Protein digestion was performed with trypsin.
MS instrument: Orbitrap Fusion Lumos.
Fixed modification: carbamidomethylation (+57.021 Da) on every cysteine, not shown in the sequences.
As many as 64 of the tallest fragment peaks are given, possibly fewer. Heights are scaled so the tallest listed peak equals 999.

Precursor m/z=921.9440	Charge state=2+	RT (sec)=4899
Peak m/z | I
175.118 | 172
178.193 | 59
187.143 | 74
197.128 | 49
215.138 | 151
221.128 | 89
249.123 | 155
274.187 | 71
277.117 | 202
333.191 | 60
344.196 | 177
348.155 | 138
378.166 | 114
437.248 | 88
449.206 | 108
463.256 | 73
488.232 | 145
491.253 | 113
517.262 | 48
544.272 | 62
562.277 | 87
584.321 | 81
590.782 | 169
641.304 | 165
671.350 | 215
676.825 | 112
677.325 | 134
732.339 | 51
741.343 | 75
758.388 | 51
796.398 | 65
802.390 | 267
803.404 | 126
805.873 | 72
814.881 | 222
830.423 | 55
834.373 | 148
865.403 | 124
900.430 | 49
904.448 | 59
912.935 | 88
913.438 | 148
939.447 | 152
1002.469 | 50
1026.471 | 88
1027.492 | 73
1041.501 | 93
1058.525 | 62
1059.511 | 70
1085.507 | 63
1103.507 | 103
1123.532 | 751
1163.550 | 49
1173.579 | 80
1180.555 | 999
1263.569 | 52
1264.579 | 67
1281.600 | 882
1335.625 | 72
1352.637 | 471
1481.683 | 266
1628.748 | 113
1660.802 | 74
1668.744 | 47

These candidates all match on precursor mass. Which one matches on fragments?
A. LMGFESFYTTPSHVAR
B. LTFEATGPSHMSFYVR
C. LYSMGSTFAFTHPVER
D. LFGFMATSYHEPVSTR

B, which is LTFEATGPSHMSFYVR.

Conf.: 0.99
Interpreted peaks: y1 = 175.118 | a2 = 187.143 | b2-H2O = 197.128 | b2 = 215.138 | internal TF-CO = 221.128 | internal TF = 249.123 | y2 = 274.187 | internal FE = 277.117 | b3-H2O = 344.196 | internal FEA = 348.155 | internal TFE = 378.166 | y3 = 437.248 | internal TFEA = 449.206 | a4 = 463.256 | b4 = 491.253 | b5-H2O = 544.272 | y4 = 584.321 | y10²⁺ = 590.782 | y11²⁺ = 641.304 | y5 = 671.350 | y12²⁺ = 676.825 | y12²⁺ 13C = 677.325 | y13-H2O²⁺ = 732.339 | y13²⁺ = 741.343 | y6 = 802.390 | y14-H2O²⁺ = 805.873 | y14²⁺ = 814.881 | y15²⁺ = 865.403 | b9 = 904.448 | prec-H2O²⁺ = 912.935 | prec-NH3²⁺ = 913.438 | y7 = 939.447 | y8 = 1026.471 | b10 = 1041.501 | y9 = 1123.532 | y10 = 1180.555 | y11-NH3 = 1264.579 | y11 = 1281.600 | y12-NH3 = 1335.625 | y12 = 1352.637 | y13 = 1481.683 | y14 = 1628.748